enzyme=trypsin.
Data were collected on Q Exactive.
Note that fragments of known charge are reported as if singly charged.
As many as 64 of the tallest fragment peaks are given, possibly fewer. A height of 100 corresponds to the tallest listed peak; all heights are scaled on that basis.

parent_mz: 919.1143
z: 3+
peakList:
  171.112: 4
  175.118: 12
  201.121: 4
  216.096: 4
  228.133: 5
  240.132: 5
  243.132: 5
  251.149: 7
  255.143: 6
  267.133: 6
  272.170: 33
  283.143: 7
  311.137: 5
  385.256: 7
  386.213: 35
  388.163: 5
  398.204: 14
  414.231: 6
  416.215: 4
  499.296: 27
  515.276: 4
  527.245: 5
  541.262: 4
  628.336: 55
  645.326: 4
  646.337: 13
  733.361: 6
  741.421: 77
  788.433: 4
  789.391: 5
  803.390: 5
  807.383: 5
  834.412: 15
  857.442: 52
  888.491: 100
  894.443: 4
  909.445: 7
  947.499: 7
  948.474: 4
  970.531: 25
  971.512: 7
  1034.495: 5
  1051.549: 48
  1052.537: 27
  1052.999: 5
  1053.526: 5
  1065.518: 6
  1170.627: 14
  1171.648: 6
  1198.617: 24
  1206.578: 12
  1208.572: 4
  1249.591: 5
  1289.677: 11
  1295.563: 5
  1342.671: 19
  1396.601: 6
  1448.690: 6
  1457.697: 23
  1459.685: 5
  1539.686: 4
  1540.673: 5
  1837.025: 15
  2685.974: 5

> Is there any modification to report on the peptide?
No, there is none to report.

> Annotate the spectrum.
175.118 [y1+], 272.170 [y2+], 386.213 [y3+], 499.296 [y4+], 628.336 [y5+], 741.421 [y6+], 888.491 [y7+], 1051.549 [y8+], 1198.617 [y9+], 1342.671 [y11+], 1457.697 [y12+], 1249.591 [y21++], 416.215 [b5+], 515.276 [b6+], 807.383 [b8+], 255.143 [y2-NH3+], 240.132 [b3-H2O+], 398.204 [b5-H2O+], 1065.518 [b10-H2O+], 1539.686 [b15-H2O+], 1540.673 [b15-NH3+], 201.121 [int. TV], 216.096 [int. SQ], 228.133 [int. LN], 243.132 [int. LE], 283.143 [int. FY-CO], 311.137 [int. FY], 527.245 [int. YLYS]

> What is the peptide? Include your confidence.
VSAGTVEYLYSQDGSFYFLELNPR
Match confidence: 99%
Also possible: n/a

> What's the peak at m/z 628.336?
m/z 628.336 is due to y5+, that is, the last 5 residues (ELNPR), charge 1+.